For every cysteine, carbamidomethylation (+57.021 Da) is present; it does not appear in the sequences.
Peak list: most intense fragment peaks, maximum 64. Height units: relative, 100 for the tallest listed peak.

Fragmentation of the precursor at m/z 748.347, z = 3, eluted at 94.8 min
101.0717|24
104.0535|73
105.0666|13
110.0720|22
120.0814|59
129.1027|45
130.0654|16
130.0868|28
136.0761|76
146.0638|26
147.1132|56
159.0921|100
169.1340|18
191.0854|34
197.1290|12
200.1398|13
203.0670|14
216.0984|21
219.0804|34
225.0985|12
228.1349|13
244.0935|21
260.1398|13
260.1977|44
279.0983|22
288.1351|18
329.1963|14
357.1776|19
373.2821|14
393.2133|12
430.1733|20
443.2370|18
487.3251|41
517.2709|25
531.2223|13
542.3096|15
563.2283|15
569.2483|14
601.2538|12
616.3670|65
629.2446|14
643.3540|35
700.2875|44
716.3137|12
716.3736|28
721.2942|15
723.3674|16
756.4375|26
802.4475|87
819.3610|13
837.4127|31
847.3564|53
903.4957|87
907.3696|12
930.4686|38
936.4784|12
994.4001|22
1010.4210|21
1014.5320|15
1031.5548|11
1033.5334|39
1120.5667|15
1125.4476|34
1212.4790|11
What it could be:
- MSWSHAFYDSQTWENILK [99%]
Matched intensity: 74% | Source protein: Calcium-independent phospholipase A2-gamma (PNPLA8, Q9NP80) | Position in protein: 525-542 | Protein's organism: Homo sapiens | Neutral mass: 2242.019 Da | Order taken from the database: M1-S2, W3-A6
Annotated peaks: 101.07 is immonium Q; 104.05 is immonium M; 110.07 is immonium H; 120.08 is immonium F; 129.10 is y1-18; 130.09 is y1-17; 136.08 is immonium Y; 147.11 is y1; 159.09 is immonium W; 191.09 is a2; 200.14 is int. NI-28; 203.07 is int. DS; 216.10 is int. SQ; 219.08 is b2; 225.10 is int. SH; 228.13 is int. NI; 244.09 is int. EN; 260.14 is int. TW-28; 260.20 is y2; 279.10 is int. YD; 288.14 is int. TW; 357.18 is int. ENI; 373.28 is y3; 393.21 is y6-17^2; 430.17 is int. WEN; 487.33 is y4; 531.22 is int. TWEN; 563.23 is b9^2; 616.37 is y5; 700.29 is b6; 721.29 is b12^2; 802.45 is y6; 819.36 is a7; 847.36 is b7; 903.50 is y7; 1010.42 is b8; 1014.53 is y8-17; 1031.55 is y8; 1125.45 is b9; 1212.48 is b10

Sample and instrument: Organism of origin: Homo sapiens. Experimental condition: material: kidney tissue; method: LC-MS/MS, Q Exactive HF. Cleaved with trypsin. Ions fragmented via HCD.